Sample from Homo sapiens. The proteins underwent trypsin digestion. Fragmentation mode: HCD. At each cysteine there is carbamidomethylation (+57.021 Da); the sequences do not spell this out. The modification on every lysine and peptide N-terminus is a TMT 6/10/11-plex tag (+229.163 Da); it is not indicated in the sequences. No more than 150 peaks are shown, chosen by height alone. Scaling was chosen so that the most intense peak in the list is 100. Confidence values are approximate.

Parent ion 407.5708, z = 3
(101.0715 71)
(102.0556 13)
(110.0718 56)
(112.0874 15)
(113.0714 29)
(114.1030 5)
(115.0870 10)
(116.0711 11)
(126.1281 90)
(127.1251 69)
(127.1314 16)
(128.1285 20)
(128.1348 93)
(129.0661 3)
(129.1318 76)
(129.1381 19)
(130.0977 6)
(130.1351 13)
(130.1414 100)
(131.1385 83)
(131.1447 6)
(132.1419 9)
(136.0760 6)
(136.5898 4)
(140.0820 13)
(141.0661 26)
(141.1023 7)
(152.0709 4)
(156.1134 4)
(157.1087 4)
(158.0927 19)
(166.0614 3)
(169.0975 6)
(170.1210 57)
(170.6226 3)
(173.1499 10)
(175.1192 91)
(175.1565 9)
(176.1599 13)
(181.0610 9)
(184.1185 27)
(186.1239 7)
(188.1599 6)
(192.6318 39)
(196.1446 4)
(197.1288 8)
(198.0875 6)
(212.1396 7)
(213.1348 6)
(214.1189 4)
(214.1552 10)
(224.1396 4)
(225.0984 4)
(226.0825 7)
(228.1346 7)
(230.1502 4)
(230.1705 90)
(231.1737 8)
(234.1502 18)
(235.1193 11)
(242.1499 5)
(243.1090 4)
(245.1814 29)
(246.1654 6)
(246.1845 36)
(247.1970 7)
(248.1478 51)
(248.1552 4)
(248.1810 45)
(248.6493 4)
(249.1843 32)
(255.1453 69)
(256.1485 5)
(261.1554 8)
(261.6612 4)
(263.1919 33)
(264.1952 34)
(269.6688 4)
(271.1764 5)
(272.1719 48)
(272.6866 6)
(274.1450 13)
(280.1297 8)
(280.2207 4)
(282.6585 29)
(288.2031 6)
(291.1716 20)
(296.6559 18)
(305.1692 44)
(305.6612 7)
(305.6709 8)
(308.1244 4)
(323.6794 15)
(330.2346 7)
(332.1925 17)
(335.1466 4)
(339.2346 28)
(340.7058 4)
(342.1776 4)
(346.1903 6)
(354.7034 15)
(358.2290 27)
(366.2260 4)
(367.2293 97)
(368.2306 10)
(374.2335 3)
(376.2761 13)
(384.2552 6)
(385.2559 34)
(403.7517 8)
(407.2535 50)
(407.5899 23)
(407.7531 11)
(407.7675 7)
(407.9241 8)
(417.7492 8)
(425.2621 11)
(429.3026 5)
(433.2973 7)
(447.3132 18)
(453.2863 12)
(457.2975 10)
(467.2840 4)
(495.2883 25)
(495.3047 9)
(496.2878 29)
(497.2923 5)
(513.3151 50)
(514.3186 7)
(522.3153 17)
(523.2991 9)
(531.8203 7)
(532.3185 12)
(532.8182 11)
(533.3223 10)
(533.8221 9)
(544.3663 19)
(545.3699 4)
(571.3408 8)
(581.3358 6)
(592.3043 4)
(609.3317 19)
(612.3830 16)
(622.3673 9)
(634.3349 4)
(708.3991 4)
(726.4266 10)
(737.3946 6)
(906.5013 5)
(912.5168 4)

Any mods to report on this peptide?
No modification to report.

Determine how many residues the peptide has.
Residue count: 8.

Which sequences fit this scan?
HQNVQLPR
How sure: 0.90

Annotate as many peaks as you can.
175.1192 -> y1, 272.1719 -> y2, 136.5898 -> y2++, 385.2559 -> y3, 513.3151 -> y4, 612.3830 -> y5, 726.4266 -> y6, 367.2293 -> b1, 184.1185 -> b1++, 495.2883 -> b2, 248.1478 -> b2++, 609.3317 -> b3, 305.1692 -> b3++, 708.3991 -> b4, 354.7034 -> b4++, 157.1087 -> y1-H2O, 158.0927 -> y1-NH3, 255.1453 -> y2-NH3, 495.3047 -> y4-H2O, 496.2878 -> y4-NH3, 592.3043 -> b3-NH3, 296.6559 -> b3-NH3++, 346.1903 -> b4-NH3++, 339.2346 -> a1, 581.3358 -> a3, 186.1239 -> internal-NV-CO, 214.1189 -> internal-NV, 214.1552 -> internal-QL-CO, 228.1346 -> internal-VQ, 242.1499 -> internal-QL, 243.1090 -> internal-QN, 342.1776 -> internal-QNV, 101.0715 -> immonium Q, 110.0718 -> immonium H, 112.0874 -> immonium R-NH3, 230.1705 -> tag ion, 126.1281 -> reporter, 127.1251 -> reporter, 127.1314 -> reporter, 128.1285 -> reporter, 128.1348 -> reporter, 129.1318 -> reporter, 129.1381 -> reporter, 130.1351 -> reporter, 130.1414 -> reporter, 131.1385 -> reporter, 131.1447 -> reporter, 132.1419 -> reporter 13C, 231.1737 -> tag ion 13C, 248.6493 -> b2++ 13C, 256.1485 -> y2-NH3 13C, 305.6709 -> b3++ 13C, 368.2306 -> b1 13C, 497.2923 -> y4-NH3 13C, 514.3186 -> y4 13C

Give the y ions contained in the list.
y1, y2, y3, y4, y5 and y6.